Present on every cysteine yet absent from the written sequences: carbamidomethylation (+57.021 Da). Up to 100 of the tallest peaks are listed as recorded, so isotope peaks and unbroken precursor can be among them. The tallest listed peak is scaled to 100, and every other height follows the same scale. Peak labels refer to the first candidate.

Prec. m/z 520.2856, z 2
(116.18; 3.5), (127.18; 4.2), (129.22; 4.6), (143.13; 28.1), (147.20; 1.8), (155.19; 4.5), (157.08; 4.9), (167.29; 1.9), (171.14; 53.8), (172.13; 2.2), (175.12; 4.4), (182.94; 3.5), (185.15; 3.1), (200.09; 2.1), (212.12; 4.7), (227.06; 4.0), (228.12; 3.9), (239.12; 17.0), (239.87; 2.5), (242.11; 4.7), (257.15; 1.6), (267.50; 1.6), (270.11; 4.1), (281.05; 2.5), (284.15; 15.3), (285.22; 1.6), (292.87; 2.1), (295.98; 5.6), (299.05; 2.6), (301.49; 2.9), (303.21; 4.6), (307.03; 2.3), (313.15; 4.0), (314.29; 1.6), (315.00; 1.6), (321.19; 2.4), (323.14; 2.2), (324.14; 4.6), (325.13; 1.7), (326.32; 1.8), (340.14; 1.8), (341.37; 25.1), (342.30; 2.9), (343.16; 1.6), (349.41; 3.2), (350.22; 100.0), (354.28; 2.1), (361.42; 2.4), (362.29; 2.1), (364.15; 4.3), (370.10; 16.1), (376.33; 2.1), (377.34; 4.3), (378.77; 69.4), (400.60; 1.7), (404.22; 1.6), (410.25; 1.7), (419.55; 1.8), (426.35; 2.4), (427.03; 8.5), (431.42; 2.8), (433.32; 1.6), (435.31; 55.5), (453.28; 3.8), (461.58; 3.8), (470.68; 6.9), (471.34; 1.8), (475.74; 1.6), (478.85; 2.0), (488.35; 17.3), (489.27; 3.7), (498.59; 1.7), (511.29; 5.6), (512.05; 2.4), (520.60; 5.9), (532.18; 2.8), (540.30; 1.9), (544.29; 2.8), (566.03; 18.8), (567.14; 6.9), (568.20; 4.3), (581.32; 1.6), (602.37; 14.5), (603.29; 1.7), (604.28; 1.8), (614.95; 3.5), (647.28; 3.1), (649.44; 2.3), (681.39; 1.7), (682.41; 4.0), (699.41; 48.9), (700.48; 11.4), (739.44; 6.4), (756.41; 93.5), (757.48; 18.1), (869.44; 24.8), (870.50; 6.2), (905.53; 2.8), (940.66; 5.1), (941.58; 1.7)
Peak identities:
  175.12 y1
  303.21 y2
  431.42 y3
  488.35 y4
  602.37 y5
  699.41 y6
  350.22 y6²⁺
  756.41 y7
  378.77 y7²⁺
  869.44 y8
  435.31 y8²⁺
  171.14 b2
  284.15 b3
  341.37 b4
  682.41 y6-NH3
  739.44 y7-NH3
  143.13 a2
  489.27 y4 M+1
  603.29 y5 M+1
  700.48 y6 M+1
  757.48 y7 M+1
  870.50 y8 M+1
Candidate peptides: {"VALGPNGQQR": "99%"}
Mods: none
Mass error: -0.4 ppm
Backbone bonds with an ion: 8 of 9
Observed mass: 1038.557 Da

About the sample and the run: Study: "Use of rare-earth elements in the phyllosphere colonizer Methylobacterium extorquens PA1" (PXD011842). Taxon: Methylorubrum extorquens PA1. The sample: strain: PA1; material: bacterial cells; setting: in planta (Arabidopsis thaliana phyllosphere). Digestion protease: trypsin. The peptide ions were fragmented by HCD; the mass spectrometer was Orbitrap Fusion. Fragments were measured at unit resolution, so match them within 0.5 m/z.